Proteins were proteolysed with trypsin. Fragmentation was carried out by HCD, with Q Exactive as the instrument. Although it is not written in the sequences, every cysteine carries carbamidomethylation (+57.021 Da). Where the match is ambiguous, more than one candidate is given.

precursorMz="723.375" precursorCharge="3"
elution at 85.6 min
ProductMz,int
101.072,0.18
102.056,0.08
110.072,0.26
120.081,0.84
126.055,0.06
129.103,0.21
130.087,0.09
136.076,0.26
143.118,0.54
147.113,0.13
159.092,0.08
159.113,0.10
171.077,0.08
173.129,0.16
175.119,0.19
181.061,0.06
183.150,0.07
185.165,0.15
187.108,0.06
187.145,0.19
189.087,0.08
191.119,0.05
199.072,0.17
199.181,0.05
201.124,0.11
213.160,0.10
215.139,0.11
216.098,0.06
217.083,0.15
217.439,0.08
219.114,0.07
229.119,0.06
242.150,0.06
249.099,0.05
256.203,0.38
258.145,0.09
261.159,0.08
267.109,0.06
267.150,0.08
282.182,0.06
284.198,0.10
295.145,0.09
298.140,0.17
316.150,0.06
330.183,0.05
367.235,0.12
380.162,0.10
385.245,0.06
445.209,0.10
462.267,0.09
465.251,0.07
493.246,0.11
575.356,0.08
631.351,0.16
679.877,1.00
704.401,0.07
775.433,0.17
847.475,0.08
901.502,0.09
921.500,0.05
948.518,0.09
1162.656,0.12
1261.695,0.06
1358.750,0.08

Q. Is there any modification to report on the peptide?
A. Yes, the peptide carries a diglycine remnant of ubiquitin on K11.

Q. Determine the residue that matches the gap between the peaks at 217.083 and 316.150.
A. gap=99.067; residue=valine (V); residue mass=99.068

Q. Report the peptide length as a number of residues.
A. A total of 18 residues.

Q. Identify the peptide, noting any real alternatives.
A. {"ESVFFAEPPFK[GG]AEISSIR": 0.99}

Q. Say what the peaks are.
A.
  175.12 y1 +R
  462.27 y4 +SSI
  575.36 y5 +I
  704.40 y6 +E
  775.43 y7 +A
  1261.70 y10 +PFK[GG]
  631.35 y10(2+)
  1358.75 y11 +P
  679.88 y11(2+)
  217.08 b2 +ES
  316.15 b3 +V
  199.07 b2-18
  298.14 b3-18
  445.21 b4-18
  102.06 a1
  189.09 a2
  465.25 internal VFFA
  120.08 imm(F)